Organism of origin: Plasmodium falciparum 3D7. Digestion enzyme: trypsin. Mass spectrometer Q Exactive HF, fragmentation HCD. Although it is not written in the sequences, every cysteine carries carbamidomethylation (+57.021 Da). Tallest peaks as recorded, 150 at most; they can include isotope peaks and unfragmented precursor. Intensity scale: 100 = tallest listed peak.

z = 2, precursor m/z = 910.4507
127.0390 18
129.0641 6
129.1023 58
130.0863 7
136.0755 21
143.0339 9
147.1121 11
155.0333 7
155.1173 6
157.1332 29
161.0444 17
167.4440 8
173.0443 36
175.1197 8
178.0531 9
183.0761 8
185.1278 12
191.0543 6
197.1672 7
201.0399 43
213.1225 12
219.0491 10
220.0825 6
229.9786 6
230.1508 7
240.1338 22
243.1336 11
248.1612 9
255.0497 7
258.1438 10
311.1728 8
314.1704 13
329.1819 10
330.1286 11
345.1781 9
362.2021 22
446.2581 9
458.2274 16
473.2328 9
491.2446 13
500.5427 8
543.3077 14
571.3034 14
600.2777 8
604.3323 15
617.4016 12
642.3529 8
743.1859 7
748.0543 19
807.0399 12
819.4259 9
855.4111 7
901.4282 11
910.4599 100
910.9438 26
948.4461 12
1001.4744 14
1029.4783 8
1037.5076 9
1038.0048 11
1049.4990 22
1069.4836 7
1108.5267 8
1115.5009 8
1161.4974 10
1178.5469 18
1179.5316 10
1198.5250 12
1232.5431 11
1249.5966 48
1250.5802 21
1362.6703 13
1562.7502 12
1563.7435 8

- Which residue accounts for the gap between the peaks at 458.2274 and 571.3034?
  A difference of 113.0760 is observed; it matches leucine or isoleucine (L/I), residue mass 113.0841.

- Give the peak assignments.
  129.1023 → y1-18
130.0863 → y1-17
147.1121 → y1
157.1332 → int IA-28
185.1278 → int IA
230.1508 → a2
240.1338 → b2-18
243.1336 → int EI
248.1612 → y2
258.1438 → b2
311.1728 → b3-18
314.1704 → int AEI
329.1819 → b3
330.1286 → int EAE
345.1781 → y3-17
362.2021 → y3
458.2274 → b4
473.2328 → y4-18
491.2446 → y4
543.3077 → a5
571.3034 → b5
600.2777 → b11-17^2+
604.3323 → y5
642.3529 → b6
819.4259 → y7
855.4111 → b8-17
901.4282 → parent-18^2+
948.4461 → y8
1001.4744 → b9
1049.4990 → y9
1115.5009 → b10
1178.5469 → y10
1232.5431 → y11-17
1249.5966 → y11
1362.6703 → y12
1562.7502 → y14
1563.7435 → y14 M+1

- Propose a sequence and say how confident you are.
  KEAEIAETENTLENTK
Confidence in the match: 0.99

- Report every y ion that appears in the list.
  y1, y2, y3, y4, y5, y7, y8, y9, y10, y11, y12 and y14.

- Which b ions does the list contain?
  b2, b3, b4, b5, b6, b9 and b10.

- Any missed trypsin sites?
  The missed-cleavage count is 1, with no cut after K1.